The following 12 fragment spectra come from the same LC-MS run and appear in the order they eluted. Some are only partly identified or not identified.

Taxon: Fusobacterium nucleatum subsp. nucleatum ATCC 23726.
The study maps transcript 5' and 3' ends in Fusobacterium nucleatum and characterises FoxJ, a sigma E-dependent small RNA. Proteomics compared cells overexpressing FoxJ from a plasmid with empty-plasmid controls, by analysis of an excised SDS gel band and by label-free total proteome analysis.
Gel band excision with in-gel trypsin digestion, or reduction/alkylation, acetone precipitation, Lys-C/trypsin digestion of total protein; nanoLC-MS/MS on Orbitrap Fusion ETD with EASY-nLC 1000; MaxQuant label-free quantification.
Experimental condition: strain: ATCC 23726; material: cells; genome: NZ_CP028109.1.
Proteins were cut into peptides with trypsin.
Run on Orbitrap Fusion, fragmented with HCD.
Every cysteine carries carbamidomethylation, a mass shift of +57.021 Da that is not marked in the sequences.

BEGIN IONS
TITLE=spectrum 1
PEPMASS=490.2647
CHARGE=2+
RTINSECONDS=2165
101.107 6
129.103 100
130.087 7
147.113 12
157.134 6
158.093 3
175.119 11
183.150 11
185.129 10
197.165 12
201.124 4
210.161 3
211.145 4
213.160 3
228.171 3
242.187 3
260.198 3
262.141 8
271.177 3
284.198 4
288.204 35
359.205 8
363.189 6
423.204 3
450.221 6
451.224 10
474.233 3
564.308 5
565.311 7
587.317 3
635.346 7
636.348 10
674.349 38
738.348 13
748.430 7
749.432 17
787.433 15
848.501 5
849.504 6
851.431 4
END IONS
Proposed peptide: KISLDM(ox)TR
Est. probability: 0.90
Molecular formula: C40H74N12O14S
Calculated monoisotopic mass: 978.5168 Da
Share of listed intensity explained: 26%
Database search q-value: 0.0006
Protein: Elongation factor G (fusA, Q8R602)
Fragment annotation:
101.107  a1
158.093  y1-NH3
175.119  y1
242.187  b2
359.205  y3-CH4SO
423.204  y3
474.233  y4-CH4SO
587.317  y5-CH4SO
674.349  y6-CH4SO
738.348  y6
787.433  y7-CH4SO
851.431  y7

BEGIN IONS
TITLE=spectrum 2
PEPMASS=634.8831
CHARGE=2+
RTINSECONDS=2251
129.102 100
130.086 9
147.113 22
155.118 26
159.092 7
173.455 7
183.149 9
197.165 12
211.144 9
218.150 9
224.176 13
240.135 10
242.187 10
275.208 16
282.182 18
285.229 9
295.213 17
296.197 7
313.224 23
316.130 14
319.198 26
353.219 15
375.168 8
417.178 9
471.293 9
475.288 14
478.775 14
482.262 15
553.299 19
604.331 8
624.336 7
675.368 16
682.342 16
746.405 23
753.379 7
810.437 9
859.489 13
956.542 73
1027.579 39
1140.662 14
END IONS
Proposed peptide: KLAPLAAEAEKK
Est. probability: 0.99
Molecular formula: C57H101N15O17
Calculated monoisotopic mass: 1267.7500 Da
Share of listed intensity explained: 75%
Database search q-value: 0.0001
Protein: Aminotransferase (aspC, D5RCE4)
Fragment annotation:
129.102  y1-H2O
130.086  y1-NH3
147.113  y1
183.149  internal-PL-CO
211.144  internal-PL
224.176  b2-H2O
242.187  b2
275.208  y2
282.182  internal-LAP
285.229  a3
295.213  b3-H2O
296.197  b3-NH3
313.224  b3
353.219  internal-APLA
475.288  y4
478.775  y9 2+
482.262  internal-PLAAE
553.299  internal-PLAAEA
604.331  y5
675.368  y6
746.405  y7
859.489  y8
956.542  y9
1027.579  y10
1140.662  y11

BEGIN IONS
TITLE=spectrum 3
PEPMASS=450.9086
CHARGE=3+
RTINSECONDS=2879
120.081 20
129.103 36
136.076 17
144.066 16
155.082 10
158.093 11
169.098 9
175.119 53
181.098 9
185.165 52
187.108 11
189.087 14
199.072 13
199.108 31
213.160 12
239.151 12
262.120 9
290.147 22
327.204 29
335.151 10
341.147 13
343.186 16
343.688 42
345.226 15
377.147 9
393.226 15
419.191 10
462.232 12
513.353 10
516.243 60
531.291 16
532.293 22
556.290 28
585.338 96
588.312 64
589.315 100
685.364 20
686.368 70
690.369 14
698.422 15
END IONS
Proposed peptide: VRITDLHPEDR
Est. probability: 0.99
Molecular formula: C57H95N19O19
Calculated monoisotopic mass: 1349.7052 Da
Share of listed intensity explained: 30%
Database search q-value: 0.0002
Protein: 4-hydroxy-3-methylbut-2-enyl diphosphate reductase (ispH, Q8RI52)
Fragment annotation:
120.081  b2-NH3 2+
158.093  y1-NH3
175.119  y1
239.151  b2-NH3
290.147  y2
419.191  y3
516.243  y4
531.291  b9 2+
585.338  b5
698.422  b6

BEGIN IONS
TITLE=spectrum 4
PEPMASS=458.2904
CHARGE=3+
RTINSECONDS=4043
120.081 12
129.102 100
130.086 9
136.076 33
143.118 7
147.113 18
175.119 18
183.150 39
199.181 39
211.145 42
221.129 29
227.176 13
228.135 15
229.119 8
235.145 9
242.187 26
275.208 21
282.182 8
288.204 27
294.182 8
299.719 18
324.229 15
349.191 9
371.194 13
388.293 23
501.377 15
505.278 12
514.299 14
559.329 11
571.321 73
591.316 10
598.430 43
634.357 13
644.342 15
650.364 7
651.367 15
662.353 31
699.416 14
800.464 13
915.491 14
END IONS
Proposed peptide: KYLEGAIPILKK
Est. probability: 0.99
Molecular formula: C66H113N15O16
Calculated monoisotopic mass: 1371.8490 Da
Share of listed intensity explained: 45%
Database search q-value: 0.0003
Protein: Polysaccharide chain length determinant N-terminal domain-containing protein (HMPREF0397_1961, D5RFH6)
Fragment annotation:
129.102  y1-H2O
130.086  y1-NH3
136.076  immonium Y
147.113  y1
275.208  y2
282.182  internal-AIP
299.719  y5 2+
324.229  internal-IPI
371.194  internal-LEGA
388.293  y3
501.377  y4
591.316  b5
598.430  y5
634.357  a6
644.342  b6-H2O
662.353  b6
Likely also present: GGILLDTKGPEIR (3+, m/z 456.93): y1 175.119, b3 228.135, y2 288.204, y4 514.299, y5 571.321, y6 699.416, y7 800.464, y8 915.491

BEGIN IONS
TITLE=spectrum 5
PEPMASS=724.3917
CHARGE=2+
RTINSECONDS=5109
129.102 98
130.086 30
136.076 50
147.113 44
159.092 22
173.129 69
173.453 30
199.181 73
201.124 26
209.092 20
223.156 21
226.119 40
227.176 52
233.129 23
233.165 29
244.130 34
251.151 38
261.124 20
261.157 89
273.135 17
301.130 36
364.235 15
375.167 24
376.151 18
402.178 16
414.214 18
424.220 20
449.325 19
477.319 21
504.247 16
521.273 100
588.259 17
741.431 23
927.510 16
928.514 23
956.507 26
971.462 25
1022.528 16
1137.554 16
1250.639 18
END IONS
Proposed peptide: LLLHYTWPYNK
Est. probability: 0.99
Molecular formula: C72H102N16O16
Calculated monoisotopic mass: 1446.7660 Da
Share of listed intensity explained: 75%
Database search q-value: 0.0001
Protein: Autotransporter beta-domain protein (HMPREF0397_1159, D5RD74)
Fragment annotation:
129.102  y1-H2O
130.086  y1-NH3
136.076  immonium Y
147.113  y1
159.092  immonium W
199.181  a2
223.156  internal-LH-CO
227.176  b2
233.129  internal-PY-CO
244.130  y2-NH3
251.151  internal-LH
261.124  internal-PY
261.157  y2
273.135  internal-HY-CO
301.130  internal-HY
364.235  internal-LLH
375.167  internal-PYN
402.178  internal-HYT
414.214  internal-LHY
424.220  y3
449.325  a4
477.319  b4
504.247  y4-NH3
521.273  y4
588.259  internal-HYTW
741.431  b6
927.510  b7
971.462  y7

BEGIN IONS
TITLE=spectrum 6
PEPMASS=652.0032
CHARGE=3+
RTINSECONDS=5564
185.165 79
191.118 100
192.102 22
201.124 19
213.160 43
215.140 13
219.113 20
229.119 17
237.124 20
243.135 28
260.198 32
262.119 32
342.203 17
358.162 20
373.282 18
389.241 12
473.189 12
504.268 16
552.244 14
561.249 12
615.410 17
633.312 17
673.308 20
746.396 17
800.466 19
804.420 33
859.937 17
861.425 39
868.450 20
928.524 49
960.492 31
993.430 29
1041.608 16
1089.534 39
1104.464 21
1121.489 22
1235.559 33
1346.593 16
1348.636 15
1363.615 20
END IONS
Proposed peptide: AFQGTERETGFDLELLK
Est. probability: 0.90
Molecular formula: C87H136N22O29
Calculated monoisotopic mass: 1952.9844 Da
Share of listed intensity explained: 27%
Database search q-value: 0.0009
Protein: HMGL-like protein (oadA, D5RB19)
Fragment annotation:
191.118  a2
219.113  b2
260.198  y2
358.162  internal-DLE
373.282  y3
615.410  y5
804.420  y14 2+
859.937  y15-NH3 2+
868.450  y15 2+
Likely also present: VLEVDLEDLEK (2+, m/z 651.35): b2 213.160, b3 342.203, y3 389.241, y4 504.268, y5 633.312, y6 746.396, y7 861.425, y8 960.492, y9 1089.534

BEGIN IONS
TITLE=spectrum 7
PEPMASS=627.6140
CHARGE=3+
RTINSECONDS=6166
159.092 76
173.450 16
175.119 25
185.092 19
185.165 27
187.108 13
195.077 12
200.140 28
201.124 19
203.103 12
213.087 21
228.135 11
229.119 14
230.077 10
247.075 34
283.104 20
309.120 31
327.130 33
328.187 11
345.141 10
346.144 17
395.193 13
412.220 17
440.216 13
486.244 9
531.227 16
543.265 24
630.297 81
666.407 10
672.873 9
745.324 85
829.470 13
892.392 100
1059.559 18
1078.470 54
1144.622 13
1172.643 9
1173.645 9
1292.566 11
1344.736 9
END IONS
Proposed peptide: ETNIMDVWFDSGSSHR
Est. probability: 0.99
Molecular formula: C80H117N23O28S
Calculated monoisotopic mass: 1879.8159 Da
Share of listed intensity explained: 68%
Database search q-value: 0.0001
Protein: Isoleucine--tRNA ligase (ileS, Q8RH47)
Fragment annotation:
159.092  immonium W
175.119  y1
200.140  internal-NI-CO
203.103  a2
213.087  b2-H2O
228.135  internal-NI
247.075  internal-MD
327.130  b3-H2O
345.141  b3
346.144  internal-MDV
440.216  b4-H2O
486.244  y4
531.227  y9-NH3 2+
543.265  y5
630.297  y6
745.324  y7
892.392  y8
1078.470  y9
1292.566  y11
Likely also present: NDVDYVITEYGIAHLR (3+, m/z 626.65): b2 230.077, y6 666.407, y7 829.470, y9 1059.559, y10 1172.643

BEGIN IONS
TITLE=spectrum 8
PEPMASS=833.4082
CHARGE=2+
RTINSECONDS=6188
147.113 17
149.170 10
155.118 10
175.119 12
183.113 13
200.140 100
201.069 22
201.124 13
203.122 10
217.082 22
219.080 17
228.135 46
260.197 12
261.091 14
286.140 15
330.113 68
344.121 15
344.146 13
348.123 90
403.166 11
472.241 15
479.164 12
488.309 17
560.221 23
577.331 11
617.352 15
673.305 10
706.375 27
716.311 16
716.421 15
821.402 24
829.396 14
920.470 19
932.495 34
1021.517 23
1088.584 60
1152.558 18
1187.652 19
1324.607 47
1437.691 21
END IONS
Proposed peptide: MSEMVGVTDVEDIIK
Est. probability: 0.50
Alternative assignments: MSEMVGVTDVEDLIK (0.50)
Leucine and isoleucine cannot be told apart here.
Fragment annotation for the first candidate:
147.113  y1
183.113  internal-VT-H2O
201.069  b2-H2O
201.124  internal-VT
217.082  internal-SE
219.080  b2
260.197  y2
261.091  internal-EM
330.113  b3-H2O
344.146  internal-DVE
348.123  b3
479.164  b4
488.309  y4
560.221  b5-H2O
617.352  y5
716.311  b7-H2O
716.421  y6
932.495  y8
1088.584  y10
1187.652  y11

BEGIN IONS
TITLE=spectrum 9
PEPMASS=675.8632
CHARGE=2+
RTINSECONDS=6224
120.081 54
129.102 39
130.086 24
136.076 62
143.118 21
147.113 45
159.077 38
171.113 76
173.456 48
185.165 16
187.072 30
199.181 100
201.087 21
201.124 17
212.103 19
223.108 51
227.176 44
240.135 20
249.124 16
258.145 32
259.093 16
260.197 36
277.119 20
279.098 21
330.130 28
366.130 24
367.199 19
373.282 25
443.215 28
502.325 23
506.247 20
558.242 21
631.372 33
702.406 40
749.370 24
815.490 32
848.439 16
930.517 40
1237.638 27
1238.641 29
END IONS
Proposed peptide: IGSYDLAEELLK
Est. probability: 0.99
Molecular formula: C61H99N13O21
Calculated monoisotopic mass: 1349.7078 Da
Share of listed intensity explained: 68%
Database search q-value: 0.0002
Protein: Tetratricopeptide repeat protein (HMPREF0397_0477, D5RB92)
Fragment annotation:
129.102  y1-H2O
130.086  y1-NH3
136.076  immonium Y
143.118  a2
147.113  y1
171.113  b2
199.181  internal-LL-CO
201.087  internal-AE
227.176  internal-LL
240.135  b3-H2O
258.145  b3
259.093  internal-EE
260.197  y2
279.098  internal-YD
330.130  internal-AEE
366.130  internal-SYD
373.282  y3
443.215  internal-LAEE
502.325  y4
631.372  y5
702.406  y6
815.490  y7
930.517  y8
1237.638  y11
1238.641  y11 isotope

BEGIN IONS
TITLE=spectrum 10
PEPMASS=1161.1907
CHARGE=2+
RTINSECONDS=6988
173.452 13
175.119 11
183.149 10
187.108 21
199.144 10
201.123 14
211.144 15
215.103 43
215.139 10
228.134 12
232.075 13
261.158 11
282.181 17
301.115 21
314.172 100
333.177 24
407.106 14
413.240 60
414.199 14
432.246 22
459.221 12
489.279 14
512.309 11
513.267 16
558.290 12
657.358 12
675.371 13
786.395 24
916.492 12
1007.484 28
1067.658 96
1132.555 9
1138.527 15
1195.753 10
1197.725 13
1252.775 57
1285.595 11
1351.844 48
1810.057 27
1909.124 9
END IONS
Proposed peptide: DVVVVGSSNIVGKPIAALILNSR
Est. probability: 0.90
Molecular formula: C103H181N29O31
Calculated monoisotopic mass: 2320.3478 Da
Share of listed intensity explained: 63%
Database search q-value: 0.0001
Protein: Bifunctional protein FolD (folD, Q8RDM4)
Fragment annotation:
175.119  y1
183.149  internal-PI-CO
187.108  a2
199.144  internal-VV
211.144  internal-PI
215.103  b2
228.134  internal-NI
282.181  internal-PIA
314.172  b3
413.240  b4
489.279  y4
512.309  b5
1067.658  y10
1195.753  y11
1252.775  y12
1351.844  y13
1810.057  y18
1909.124  y19

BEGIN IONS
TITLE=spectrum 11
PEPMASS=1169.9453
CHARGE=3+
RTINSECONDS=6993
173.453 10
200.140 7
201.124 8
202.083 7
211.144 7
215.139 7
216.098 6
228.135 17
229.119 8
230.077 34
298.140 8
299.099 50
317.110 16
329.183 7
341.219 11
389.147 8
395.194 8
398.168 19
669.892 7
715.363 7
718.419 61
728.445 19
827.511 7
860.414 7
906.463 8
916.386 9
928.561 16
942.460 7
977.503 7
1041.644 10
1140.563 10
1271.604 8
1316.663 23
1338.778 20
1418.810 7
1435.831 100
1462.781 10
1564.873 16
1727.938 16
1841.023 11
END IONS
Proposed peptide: NDSVTSSTYGLTTLNILYEPPAEITVSAGIRPK
Est. probability: 0.90
Molecular formula: C155H251N39O53
Calculated monoisotopic mass: 3506.8144 Da
Share of listed intensity explained: 80%
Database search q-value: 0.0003
Protein: Autotransporter beta-domain protein (HMPREF0397_0697, D5RBW2)
Fragment annotation:
200.140  internal-LN-CO
201.124  internal-VT
202.083  a2
215.139  internal-LT
216.098  internal-SAG
228.135  internal-LN
230.077  b2
298.140  internal-PAE
299.099  b3-H2O
317.110  b3
329.183  internal-TLN
341.219  internal-LNI
395.194  internal-EPPA
398.168  b4-H2O
669.892  y13 2+
718.419  y14 2+
728.445  y7
827.511  y8
928.561  y9
1041.644  y10
1338.778  y13
1418.810  y14-NH3
1435.831  y14
1564.873  y15
1727.938  y16
1841.023  y17

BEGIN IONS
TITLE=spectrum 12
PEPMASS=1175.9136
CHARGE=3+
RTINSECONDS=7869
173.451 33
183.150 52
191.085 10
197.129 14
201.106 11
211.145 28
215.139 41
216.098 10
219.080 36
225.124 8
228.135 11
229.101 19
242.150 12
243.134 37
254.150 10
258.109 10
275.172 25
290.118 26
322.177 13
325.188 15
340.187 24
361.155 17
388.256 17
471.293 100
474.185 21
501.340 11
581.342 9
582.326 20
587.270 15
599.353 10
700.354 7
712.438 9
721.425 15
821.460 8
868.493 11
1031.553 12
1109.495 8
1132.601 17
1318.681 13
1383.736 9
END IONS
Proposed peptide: M(ox)AAAYGFDIGRPAETAQEAIQWTYFGYLGAIK
Est. probability: 0.90
Molecular formula: C163H237N39O47S
Calculated monoisotopic mass: 3524.7075 Da
Share of listed intensity explained: 25%
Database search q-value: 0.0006
Protein: Formate acetyltransferase (pflB, D5RDZ7)
Fragment annotation:
191.085  a2
219.080  b2
242.150  internal-LGA
290.118  b3
361.155  b4
388.256  y4
501.340  y5
721.425  y7
868.493  y8
1031.553  y9
1132.601  y10
1318.681  y11